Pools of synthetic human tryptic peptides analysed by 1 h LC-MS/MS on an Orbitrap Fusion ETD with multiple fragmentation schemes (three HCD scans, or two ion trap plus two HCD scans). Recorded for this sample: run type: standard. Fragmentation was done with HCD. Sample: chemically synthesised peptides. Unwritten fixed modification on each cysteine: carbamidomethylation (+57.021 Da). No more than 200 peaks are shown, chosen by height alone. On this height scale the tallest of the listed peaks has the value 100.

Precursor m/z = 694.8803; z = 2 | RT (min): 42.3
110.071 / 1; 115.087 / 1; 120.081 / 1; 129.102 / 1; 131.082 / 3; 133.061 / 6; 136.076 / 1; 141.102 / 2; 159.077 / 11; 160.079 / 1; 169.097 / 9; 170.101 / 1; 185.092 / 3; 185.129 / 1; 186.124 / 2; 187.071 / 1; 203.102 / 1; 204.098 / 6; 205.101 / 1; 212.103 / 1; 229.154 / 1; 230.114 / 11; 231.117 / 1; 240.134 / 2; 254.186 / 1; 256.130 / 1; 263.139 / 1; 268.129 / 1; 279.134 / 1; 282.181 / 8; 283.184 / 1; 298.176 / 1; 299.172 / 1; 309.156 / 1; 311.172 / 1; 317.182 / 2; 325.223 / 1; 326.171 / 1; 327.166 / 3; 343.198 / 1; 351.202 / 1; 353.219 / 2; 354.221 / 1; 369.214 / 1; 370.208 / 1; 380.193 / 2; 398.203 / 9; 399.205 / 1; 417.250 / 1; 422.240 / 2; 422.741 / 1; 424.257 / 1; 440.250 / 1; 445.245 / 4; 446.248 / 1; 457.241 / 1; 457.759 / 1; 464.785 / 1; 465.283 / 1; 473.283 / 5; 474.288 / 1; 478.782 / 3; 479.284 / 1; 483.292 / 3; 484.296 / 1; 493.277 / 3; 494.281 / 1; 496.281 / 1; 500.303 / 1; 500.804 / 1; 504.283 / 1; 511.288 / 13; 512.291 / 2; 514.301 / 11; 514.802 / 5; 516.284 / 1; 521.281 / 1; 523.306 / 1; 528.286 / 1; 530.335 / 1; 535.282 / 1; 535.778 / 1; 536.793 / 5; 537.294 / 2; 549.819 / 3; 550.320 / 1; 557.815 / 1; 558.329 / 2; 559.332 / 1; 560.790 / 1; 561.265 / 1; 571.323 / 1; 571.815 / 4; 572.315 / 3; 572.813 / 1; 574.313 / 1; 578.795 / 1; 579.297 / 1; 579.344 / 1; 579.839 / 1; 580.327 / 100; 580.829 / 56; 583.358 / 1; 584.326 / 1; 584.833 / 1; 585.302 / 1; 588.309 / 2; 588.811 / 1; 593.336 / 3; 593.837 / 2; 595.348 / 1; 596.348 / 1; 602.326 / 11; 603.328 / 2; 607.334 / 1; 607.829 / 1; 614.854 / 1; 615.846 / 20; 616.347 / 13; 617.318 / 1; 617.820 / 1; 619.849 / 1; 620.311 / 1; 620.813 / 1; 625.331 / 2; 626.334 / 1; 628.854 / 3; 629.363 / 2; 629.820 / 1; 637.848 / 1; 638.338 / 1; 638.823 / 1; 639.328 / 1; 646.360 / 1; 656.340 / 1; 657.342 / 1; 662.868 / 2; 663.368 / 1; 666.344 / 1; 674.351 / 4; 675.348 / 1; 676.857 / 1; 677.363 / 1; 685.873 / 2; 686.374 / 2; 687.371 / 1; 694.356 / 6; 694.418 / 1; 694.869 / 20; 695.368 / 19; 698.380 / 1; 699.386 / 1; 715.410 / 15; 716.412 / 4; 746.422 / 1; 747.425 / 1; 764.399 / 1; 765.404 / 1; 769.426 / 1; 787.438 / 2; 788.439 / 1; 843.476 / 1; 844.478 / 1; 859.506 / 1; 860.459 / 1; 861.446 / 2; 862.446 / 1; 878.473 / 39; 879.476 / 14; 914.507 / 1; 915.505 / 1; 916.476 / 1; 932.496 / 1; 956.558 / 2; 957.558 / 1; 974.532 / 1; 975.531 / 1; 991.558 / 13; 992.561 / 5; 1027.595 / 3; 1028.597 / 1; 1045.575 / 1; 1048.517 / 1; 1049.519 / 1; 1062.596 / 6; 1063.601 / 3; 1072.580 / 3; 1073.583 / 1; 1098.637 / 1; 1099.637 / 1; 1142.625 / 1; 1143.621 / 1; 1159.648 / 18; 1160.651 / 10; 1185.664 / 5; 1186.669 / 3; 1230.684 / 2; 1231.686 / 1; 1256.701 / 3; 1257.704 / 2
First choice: SAAPAIYLERIAN (confident, 99%)
Modified residues: none
Molecular formula: C62H101N17O19
Calculated mass: 1387.7460 Da
Precursor error: +0.1 ppm
Bonds covered: 11 of 12
Order not fixed by the main ion series: S1-A2
Annotated peaks: 580.327 y10 2+, 580.829 y10 2+ iso1, 878.473 y7, 615.846 y11 2+, 1159.648 y10, 715.410 y6, 879.476 y7 iso1, 991.558 y8, 511.288 b6, 616.347 y11 2+ iso1, 230.114 b3, 602.326 y5, 159.077 b2, 1160.651 y10 iso1, 398.203 b5, 169.097 internal AP, 282.181 internal PAI, 204.098 y2, 1062.596 y9, 133.061 y1, 473.283 y4, 992.561 y8 iso1, 1185.664 b11, 536.793 b10 2+, 571.815 y10-NH3 2+, 716.412 y6 iso1, 674.351 b7, 445.245 internal PAIY, 572.315 y10-NH3 2+ iso1, 628.854 b12 2+, 1072.580 b10, 1186.669 b11 iso1, 593.336 b11 2+, 1256.701 b12, 493.277 b6-H2O, 483.292 a6, 1063.601 y9 iso1, 131.082 a2, 327.166 b4, 685.873 precursor-H2O 2+, 240.134 internal AAP, 603.328 y5 iso1, 537.294 b10 2+ iso1, 353.219 internal APAI, 686.374 precursor-H2O 2+ iso1, 512.291 b6 iso1, 861.446 y7-NH3, 380.193 b5-H2O, 141.102 internal AP-CO, 593.837 b11 2+ iso1, 558.329 internal PAIYL, 317.182 y3, 1257.704 b12 iso1, 1230.684 y11, 787.438 b8, 1142.625 y10-NH3, 571.323 y10-H2O 2+, 656.340 b7-H2O, 619.849 b12-H2O 2+, 1073.583 b10 iso1, 187.071 y2-NH3, 607.334 y11-NH3 2+, 687.371 internal PAIYLE, 496.281 y8 2+, 370.208 a5, 698.380 y6-NH3, 399.205 b5 iso1, 862.446 y7-NH3 iso1, 1143.621 y10-NH3 iso1, 974.532 y8-NH3, 1231.686 y11 iso1, 474.288 y4 iso1, 646.360 a7, 136.076 Y immonium, 494.281 b6-H2O iso1, 446.248 internal PAIY iso1, 212.103 b3-H2O, 916.476 b9, 283.184 internal PAI iso1, 585.302 y5-NH3, 975.531 y8-NH3 iso1, 185.129 internal AI, 788.439 b8 iso1, 231.117 b3 iso1, 572.813 y10-NH3 2+ iso2, 769.426 b8-H2O, 309.156 b4-H2O, 484.296 a6 iso1, 299.172 y3-H2O, 1045.575 y9-NH3, 559.332 internal PAIYL iso1, 160.079 b2 iso1, 657.342 b7-H2O iso1, 170.101 internal AP iso1, 205.101 y2 iso1, 354.221 internal APAI iso1, 699.386 y6-NH3 iso1, 860.459 y7-H2O, 311.172 internal AAPA